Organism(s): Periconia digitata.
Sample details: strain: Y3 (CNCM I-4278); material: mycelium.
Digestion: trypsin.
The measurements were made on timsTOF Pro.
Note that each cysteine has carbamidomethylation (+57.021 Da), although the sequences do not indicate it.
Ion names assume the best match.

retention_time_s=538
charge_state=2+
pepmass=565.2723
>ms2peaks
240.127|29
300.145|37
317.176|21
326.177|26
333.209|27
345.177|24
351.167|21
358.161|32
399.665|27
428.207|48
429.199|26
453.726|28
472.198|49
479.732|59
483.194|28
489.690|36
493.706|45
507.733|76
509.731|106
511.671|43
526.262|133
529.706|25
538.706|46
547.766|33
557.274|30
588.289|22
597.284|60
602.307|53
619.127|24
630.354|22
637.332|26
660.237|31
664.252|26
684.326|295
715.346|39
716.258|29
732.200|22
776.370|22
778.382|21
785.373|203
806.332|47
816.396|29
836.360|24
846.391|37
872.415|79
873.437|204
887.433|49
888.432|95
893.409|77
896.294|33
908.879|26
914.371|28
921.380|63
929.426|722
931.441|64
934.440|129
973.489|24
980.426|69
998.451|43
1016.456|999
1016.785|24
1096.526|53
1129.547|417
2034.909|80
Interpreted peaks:
345.18 → b(4)
428.21 → b(5)-H2O
526.26 → y(4)
684.33 → y(6)
785.37 → y(7)
929.43 → y(9)
998.45 → y(10)-H2O
1016.46 → y(10)
1129.55 → prec
Top candidate: ISGSTSAYSTR
Assignment confidence: 99%
Formula: C46H76N14O19; Calculated monoisotopic mass: 1128.5411 Da; Precursor error: -9.8 ppm; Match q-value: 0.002; Protein: D-isomer specific 2-hydroxyacid dehydrogenase NAD-binding domain-containing protein (PDIGIT_LOCUS1772, A0A9W4U5I2); Location: 332-342; Organism: Periconia digitata; Observed mass: 1128.530 Da; Cleavage: one end was not made by the enzyme; Order taken from the database: G3-S4, S6-A7, Y8-R11